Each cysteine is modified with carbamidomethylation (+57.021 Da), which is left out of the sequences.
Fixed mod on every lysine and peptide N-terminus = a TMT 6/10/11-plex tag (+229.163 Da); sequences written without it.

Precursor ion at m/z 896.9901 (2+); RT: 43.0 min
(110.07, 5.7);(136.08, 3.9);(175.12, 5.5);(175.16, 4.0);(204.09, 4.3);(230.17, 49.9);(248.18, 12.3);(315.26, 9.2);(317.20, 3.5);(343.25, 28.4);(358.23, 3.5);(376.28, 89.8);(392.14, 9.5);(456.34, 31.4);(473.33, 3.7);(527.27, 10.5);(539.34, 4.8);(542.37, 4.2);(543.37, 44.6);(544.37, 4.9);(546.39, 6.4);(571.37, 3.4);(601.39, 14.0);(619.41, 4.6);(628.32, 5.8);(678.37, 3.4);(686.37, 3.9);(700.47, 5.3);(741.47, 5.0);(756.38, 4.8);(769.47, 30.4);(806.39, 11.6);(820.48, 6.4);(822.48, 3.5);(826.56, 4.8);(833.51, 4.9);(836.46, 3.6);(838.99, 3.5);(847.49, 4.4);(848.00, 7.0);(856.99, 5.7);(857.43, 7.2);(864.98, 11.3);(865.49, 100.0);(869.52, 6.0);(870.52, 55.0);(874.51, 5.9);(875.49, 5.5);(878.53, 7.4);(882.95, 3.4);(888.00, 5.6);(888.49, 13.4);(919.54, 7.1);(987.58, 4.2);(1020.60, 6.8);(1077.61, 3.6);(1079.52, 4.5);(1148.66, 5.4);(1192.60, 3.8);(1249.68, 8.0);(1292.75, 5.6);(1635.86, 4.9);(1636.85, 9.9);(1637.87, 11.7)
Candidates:
* STLCDLCIGPAK	99%
Mods: only the fixed ones; Calculated monoisotopic mass: 1791.9629 Da; Share of listed intensity explained: 27%; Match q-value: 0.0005
Labelled peaks:
- y(1), 376.28
- intact tag, 230.17
- y(4), 601.39
- prec-NH3 2+, 888.49
- b(5), 806.39
- y(6), 874.51
- y(3), 544.37
- b(7), 1079.52
- y(7), 987.58
- b(8), 1192.60
- b(1), 317.20

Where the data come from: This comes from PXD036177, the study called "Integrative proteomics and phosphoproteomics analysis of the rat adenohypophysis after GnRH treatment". The sample is from Rattus norvegicus. The sample: material: adenohypophysis; multiplexed conditions: negative control and GnRH (gonadorelin) treated. The sample was digested using trypsin. The mass spectrometer used was Q Exactive HF, with HCD as the fragmentation method.